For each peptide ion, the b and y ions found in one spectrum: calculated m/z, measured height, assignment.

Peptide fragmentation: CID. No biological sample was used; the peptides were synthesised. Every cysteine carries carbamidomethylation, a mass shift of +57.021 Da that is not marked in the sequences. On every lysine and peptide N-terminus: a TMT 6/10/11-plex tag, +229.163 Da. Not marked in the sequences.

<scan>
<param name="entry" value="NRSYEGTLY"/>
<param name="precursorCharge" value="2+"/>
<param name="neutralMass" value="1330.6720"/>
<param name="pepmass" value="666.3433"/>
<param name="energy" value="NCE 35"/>
<mass>295.165 344.213 375.708 440.230 468.740 500.314 519.264 575.806 587.346 750.410 879.452 936.474 988.473 1037.521 1150.605</mass>
<height>9 3 6 68 8 6 90 100 2 5 8 6 3 28 10</height>
<label>"y2" "b1" "b4 2+" "b5 2+" "b6 2+" "b2" "b7 2+" "b8 2+" "b3" "b4" "b5" "b6" "y8" "b7" "b8"</label>
</scan>

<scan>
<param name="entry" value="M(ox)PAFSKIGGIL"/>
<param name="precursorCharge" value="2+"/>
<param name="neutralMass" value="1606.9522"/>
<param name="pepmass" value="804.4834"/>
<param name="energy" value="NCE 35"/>
<mass>359.229 377.206 472.313 532.339 545.295 567.858 568.831 616.384 625.373 653.883 682.394 692.364 738.936 779.396 829.571 916.603 1063.671 1134.708 1136.654 1231.761</mass>
<height>1 24 2 1 4 1 8 11 24 12 39 16 100 3 6 11 7 2 1 78</height>
<label>"y4" "b1" "y5" "y8 2+" "b3" "y9 2+" "b6 2+" "y10 2+" "b7 2+" "b8 2+" "b9 2+" "b4" "b10 2+" "b5" "y6" "y7" "y8" "y9" "b6" "y10"</label>
</scan>

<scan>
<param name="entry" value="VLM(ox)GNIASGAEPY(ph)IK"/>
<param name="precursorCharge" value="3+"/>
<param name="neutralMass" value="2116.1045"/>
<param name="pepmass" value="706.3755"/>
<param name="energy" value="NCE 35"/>
<mass>329.239 376.276 415.225 442.323 479.746 489.360 515.265 543.775 587.291 589.358 622.810 646.380 679.352 732.389 760.422 764.884 829.442 873.507 944.544 958.485 1031.576 1088.597 1159.634 1173.575 1288.677</mass>
<height>2 15 100 2 10 8 3 4 7 2 2 3 6 5 3 1 64 10 14 1 6 3 9 1 31</height>
<label>"b1" "y1" "y4 2+" "b2" "y5 2+" "y2" "y6 2+" "y7 2+" "y8 2+" "b3" "y9 2+" "b4" "y10 2+" "y3" "b5" "y12 2+" "y4" "b6" "b7" "y5" "b8" "b9" "b10" "y8" "b11"</label>
</scan>

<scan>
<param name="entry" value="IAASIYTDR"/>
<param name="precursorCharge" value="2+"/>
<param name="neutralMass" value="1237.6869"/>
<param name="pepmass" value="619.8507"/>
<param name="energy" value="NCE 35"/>
<mass>175.119 277.632 290.146 334.174 343.254 391.194 413.209 414.291 448.727 485.328 554.257 572.361 667.341 685.445 754.373 825.410 848.508 896.447 949.556 1064.583</mass>
<height>8 1 2 2 41 4 2 32 3 19 26 34 23 54 20 32 38 96 12 100</height>
<label>"y1" "y4 2+" "y2" "y5 2+" "b1" "y3" "y7 2+" "b2" "y8 2+" "b3" "y4" "b4" "y5" "b5" "y6" "y7" "b6" "y8" "b7" "b8"</label>
</scan>

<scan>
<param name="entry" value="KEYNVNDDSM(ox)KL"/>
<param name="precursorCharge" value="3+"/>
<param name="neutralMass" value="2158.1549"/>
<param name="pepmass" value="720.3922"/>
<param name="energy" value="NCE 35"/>
<mass>294.218 358.739 440.271 489.360 497.292 546.826 587.428 603.848 636.395 661.361 723.427 762.391 835.908 838.454 879.534 953.481 993.577 1067.524 1092.645 1166.592 1280.635 1443.699</mass>
<height>1 12 6 8 32 24 3 20 3 100 2 9 5 19 1 5 10 9 3 2 3 1</height>
<label>"b1 2+" "b2 2+" "b3 2+" "y2" "b4 2+" "b5 2+" "b1" "b6 2+" "y3" "b7 2+" "y4" "b9 2+" "b10 2+" "y5" "b3" "y6" "b4" "y7" "b5" "y8" "y9" "y10"</label>
</scan>

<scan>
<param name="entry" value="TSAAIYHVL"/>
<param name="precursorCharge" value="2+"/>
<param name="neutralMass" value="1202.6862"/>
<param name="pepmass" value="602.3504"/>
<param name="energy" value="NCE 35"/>
<mass>368.229 487.269 489.287 531.293 536.803 560.324 673.408 836.472 973.530</mass>
<height>3 100 1 2 92 3 12 32 2</height>
<label>"y3" "b7 2+" "b3" "y4" "b8 2+" "b4" "b5" "b6" "b7"</label>
</scan>

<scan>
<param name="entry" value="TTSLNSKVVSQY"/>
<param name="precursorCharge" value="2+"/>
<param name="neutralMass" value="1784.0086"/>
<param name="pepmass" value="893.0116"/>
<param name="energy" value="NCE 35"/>
<mass>331.218 397.172 432.266 519.298 520.303 595.861 632.382 633.866 645.395 694.929 738.445 746.425 802.475 833.457 952.567 1039.599 1153.641 1190.714 1266.725 1289.783 1353.758 1388.851 1454.805 1475.883</mass>
<height>6 1 5 9 2 34 10 2 54 72 34 20 100 5 6 9 13 6 5 6 7 6 8 2</height>
<label>"b1" "y3" "b2" "b3" "y7 2+" "b7 2+" "b4" "y9 2+" "b8 2+" "b9 2+" "b10 2+" "b5" "b11 2+" "b6" "y6" "y7" "y8" "b7" "y9" "b8" "y10" "b9" "y11" "b10"</label>
</scan>

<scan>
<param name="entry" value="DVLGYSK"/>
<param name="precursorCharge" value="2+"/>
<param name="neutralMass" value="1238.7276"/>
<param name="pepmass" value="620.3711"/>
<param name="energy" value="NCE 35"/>
<mass>345.197 376.276 444.266 448.276 463.308 557.350 614.371 626.371 683.393 777.434 796.477 864.466 895.545</mass>
<height>80 27 72 1 46 76 16 12 100 26 82 10 45</height>
<label>"b1" "y1" "b2" "y6 2+" "y2" "b3" "b4" "y3" "y4" "b5" "y5" "b6" "y6"</label>
</scan>

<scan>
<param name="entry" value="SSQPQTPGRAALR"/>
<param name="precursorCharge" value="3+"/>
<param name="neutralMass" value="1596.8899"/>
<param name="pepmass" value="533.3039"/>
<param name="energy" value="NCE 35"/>
<mass>175.119 288.203 293.693 317.202 359.240 370.730 404.234 421.254 430.277 485.283 584.817 597.839 620.336 629.346 641.355 655.854 712.396 740.453 757.404 841.500 858.452</mass>
<height>17 1 3 8 3 12 18 19 19 4 10 5 5 3 24 53 100 8 12 3 10</height>
<label>"y1" "y2" "y5 2+" "b1" "y3" "y7 2+" "b2" "y8 2+" "y4" "y9 2+" "b9 2+" "y11 2+" "b10 2+" "b4" "y12 2+" "b11 2+" "b12 2+" "y7" "b5" "y8" "b6"</label>
</scan>